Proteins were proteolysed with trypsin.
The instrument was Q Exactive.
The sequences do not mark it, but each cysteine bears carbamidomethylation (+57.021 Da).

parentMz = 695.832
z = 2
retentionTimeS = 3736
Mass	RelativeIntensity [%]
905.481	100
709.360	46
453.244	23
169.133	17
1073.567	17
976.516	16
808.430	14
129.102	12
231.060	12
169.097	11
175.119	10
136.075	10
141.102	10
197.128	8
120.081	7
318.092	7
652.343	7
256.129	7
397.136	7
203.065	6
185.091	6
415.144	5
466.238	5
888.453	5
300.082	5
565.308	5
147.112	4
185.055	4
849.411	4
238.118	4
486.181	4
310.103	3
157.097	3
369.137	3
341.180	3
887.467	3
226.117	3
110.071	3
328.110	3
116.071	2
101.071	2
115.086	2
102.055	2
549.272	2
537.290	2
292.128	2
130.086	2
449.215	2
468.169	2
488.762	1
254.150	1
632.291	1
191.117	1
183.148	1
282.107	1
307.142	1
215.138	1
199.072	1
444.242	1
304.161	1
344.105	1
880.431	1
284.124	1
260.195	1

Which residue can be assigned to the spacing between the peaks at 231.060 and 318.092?
Gap: 87.032 | Match: serine (S) | Residue mass: 87.032

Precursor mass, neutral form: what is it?
Neutral mass: 1389.649 Da; formula: (m/z − 1.00728) × 2.

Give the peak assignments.
y1 +R at 175.12 | y3 +YQ at 466.24 | y4 +V at 565.31 | y5 +S at 652.34 | y6 +G at 709.36 | y7 +V at 808.43 | y8 +P at 905.48 | y8++ at 453.24 | y9 +A at 976.52 | y9++ at 488.76 | y10 +P at 1073.57 | y10++ at 537.29 | b2 +DD at 231.06 | b3 +S at 318.09 | b4 +P at 415.14 | b5 +A at 486.18 | y3-NH3 at 449.22 | y8-H2O at 887.47 | y8-NH3 at 888.45 | y8-H2O++ at 444.24 | b3-H2O at 300.08 | b4-H2O at 397.14 | b5-H2O at 468.17 | a2 at 203.07 | int VG-CO at 129.10 | int PA-CO at 141.10 | int VG at 157.10 | int PA at 169.10 | int PV-CO at 169.13 | int SP at 185.09 | int PV at 197.13 | int SPA-H2O at 238.12 | int PVG at 254.15 | int SPA at 256.13 | int YQ at 292.13 | int PVGS at 341.18 | Q immonium at 101.07 | Y immonium at 136.08

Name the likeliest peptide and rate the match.
DDSPAPVGSVYQR - 0.99

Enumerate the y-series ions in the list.
y1, y3, y4, y5, y6, y7, y8, y9 and y10.

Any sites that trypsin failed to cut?
Missed cleavages: none.

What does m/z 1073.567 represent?
m/z 1073.567 is labelled y10, which refers to the last 10 residues (PAPVGSVYQR), charge 1+.

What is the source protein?
DBNL (MEDL_67704, A0A8S3VMV7), residues 184 to 196.